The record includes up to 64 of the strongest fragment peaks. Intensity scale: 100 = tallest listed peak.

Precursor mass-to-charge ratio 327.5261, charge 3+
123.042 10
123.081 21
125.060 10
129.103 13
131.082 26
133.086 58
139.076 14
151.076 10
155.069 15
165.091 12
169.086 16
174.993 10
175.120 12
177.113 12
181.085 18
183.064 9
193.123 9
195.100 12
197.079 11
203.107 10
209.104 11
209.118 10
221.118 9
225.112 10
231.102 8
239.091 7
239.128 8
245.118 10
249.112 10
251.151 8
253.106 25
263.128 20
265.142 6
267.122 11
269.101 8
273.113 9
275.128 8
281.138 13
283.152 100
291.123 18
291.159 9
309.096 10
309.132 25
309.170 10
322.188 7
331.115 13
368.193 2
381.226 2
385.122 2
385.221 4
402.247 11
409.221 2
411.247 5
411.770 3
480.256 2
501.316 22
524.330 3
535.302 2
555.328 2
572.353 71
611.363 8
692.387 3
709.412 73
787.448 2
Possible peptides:
- SAIHAVNLR (confidence 99%)
Calculated monoisotopic mass: 979.5563 Da
Precursor error: +0.2 ppm
Bonds covered: 5 of 8
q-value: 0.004
Residues whose order the peaks leave open: S1-I3, N7-L8
Peaks accounted for: {"a2": 131.082, "y1": 175.120, "AIH internal": 322.188, "a4": 381.226, "y3-NH3": 385.221, "y3": 402.247, "b4": 409.221, "b5": 480.256, "y4": 501.316, "y5-NH3": 555.328, "y5": 572.353, "y6-NH3": 692.387, "y6": 709.412}

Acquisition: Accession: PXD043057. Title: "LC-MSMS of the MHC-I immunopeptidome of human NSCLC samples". Source organism: Homo sapiens. Experimental condition: material: lung tumor tissue; clinical group: non-small cell lung carcinoma; extract: MHC class I immunoprecipitation (W6/32), eluted peptides. No protease was used to prepare these peptides. Recorded on orbitrap.